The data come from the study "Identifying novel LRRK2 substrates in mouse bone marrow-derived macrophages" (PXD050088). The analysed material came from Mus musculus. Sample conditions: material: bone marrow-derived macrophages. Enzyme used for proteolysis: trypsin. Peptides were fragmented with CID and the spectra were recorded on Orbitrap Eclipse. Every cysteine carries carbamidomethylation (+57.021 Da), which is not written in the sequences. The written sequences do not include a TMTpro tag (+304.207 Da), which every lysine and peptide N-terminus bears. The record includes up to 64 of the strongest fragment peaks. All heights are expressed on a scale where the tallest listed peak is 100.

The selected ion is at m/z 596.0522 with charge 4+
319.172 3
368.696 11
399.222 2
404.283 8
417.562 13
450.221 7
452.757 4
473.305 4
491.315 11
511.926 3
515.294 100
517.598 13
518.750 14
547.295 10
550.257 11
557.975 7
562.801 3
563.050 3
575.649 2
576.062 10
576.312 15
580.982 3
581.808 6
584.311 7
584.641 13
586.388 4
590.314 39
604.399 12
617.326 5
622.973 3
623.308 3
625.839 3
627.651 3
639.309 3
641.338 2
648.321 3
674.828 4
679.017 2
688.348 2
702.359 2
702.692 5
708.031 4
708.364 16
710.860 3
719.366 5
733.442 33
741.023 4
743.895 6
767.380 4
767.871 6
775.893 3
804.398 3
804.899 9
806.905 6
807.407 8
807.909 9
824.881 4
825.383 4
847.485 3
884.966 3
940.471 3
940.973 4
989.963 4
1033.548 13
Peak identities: y3 at 319.172; y5 at 515.294; y11²⁺ at 639.309; y12²⁺ at 674.828; y12³⁺ at 450.221; y15²⁺ at 824.881; y15³⁺ at 550.257; b1 at 404.283; b2 at 491.315; b3 at 604.399; b4 at 733.442; b5 at 847.485; b7 at 1033.548; b11²⁺ at 743.895; b14³⁺ at 622.973; b16³⁺ at 688.348; y6-H3PO4 at 584.311; y7-H3PO4 at 641.338; y8-H3PO4²⁺ at 399.222; y12-H3PO4²⁺ at 625.839; y15-H3PO4²⁺ at 775.893; y18-H3PO4²⁺ at 940.471; b2-H2O at 473.305; b3-H2O at 586.388; b14-H3PO4²⁺ at 884.966; b14³⁺ iso1 at 623.308; y15²⁺ iso1 at 825.383; y18-H3PO4²⁺ iso1 at 940.973
Possible identities: {"VSLENGEAPRERGS[Phospho]PVSGR": 0.99}
Molecular formula: C89[13C]7H163N30[15N]2O36P | Monoisotopic mass: 2380.1821 Da | Intensity explained: 50% | Source protein: Brefeldin A-inhibited guanine nucleotide-exchange protein 2 (Arfgef2, A2A5R2) | Protein positions: 263-281 | Taxon: Mus musculus | Order not shown by the fragments: G6-E7, P9-E11, R12-S14, P15-V16, S17-R19